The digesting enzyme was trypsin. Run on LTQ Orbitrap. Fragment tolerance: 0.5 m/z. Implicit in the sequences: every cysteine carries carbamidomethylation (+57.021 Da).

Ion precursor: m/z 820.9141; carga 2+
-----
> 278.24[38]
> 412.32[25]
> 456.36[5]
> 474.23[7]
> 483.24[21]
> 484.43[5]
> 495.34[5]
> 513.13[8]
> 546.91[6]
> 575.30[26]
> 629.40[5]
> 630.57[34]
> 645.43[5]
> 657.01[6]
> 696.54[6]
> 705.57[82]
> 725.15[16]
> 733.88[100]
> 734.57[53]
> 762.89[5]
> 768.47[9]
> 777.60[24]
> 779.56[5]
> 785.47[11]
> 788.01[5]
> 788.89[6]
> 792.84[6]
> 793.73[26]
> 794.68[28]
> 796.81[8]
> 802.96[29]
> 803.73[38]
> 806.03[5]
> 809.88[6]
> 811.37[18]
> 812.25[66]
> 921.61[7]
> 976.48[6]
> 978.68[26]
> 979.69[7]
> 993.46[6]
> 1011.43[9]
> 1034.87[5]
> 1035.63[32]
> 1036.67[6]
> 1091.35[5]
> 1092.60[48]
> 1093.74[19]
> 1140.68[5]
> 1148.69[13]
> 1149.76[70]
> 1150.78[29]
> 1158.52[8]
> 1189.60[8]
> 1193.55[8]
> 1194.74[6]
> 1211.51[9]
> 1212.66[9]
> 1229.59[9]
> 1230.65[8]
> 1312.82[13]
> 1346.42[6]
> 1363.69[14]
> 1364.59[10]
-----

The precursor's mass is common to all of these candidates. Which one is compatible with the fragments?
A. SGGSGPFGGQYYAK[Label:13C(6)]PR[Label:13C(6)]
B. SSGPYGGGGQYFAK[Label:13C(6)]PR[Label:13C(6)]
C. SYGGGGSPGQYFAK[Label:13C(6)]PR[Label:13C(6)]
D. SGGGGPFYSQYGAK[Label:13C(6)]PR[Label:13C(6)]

Option B. In terms of matched b and y ions, the counts are 8 for A, 21 for B, 12 for C and 8 for D.

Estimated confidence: 0.99
Identified fragments: 733.88 (y14++); 705.57 (y13++); 1149.76 (y11); 812.25 (precursor-H2O++); 1092.60 (y10); 278.24 (y2); 630.57 (y5); 1035.63 (y9); 1150.78 (y11 iso1); 793.73 (y6); 575.30 (y11++); 978.68 (y8); 412.32 (y3); 777.60 (y15++); 483.24 (y4); 1093.74 (y10 iso1); 1363.69 (b14); 1312.82 (y12); 1364.59 (b14 iso1); 1211.51 (b13-H2O); 1229.59 (b13); 768.47 (y15-H2O++); 1011.43 (b11); 1212.66 (b13-H2O iso1); 1230.65 (b13 iso1); 1158.52 (b12); 474.23 (b5-H2O); 979.69 (y8 iso1); 921.61 (y7); 1036.67 (y9 iso1); 657.01 (y12++); 546.91 (y10++); 993.46 (b11-H2O); 645.43 (b8-H2O); 1140.68 (b12-H2O); 484.43 (y4 iso1)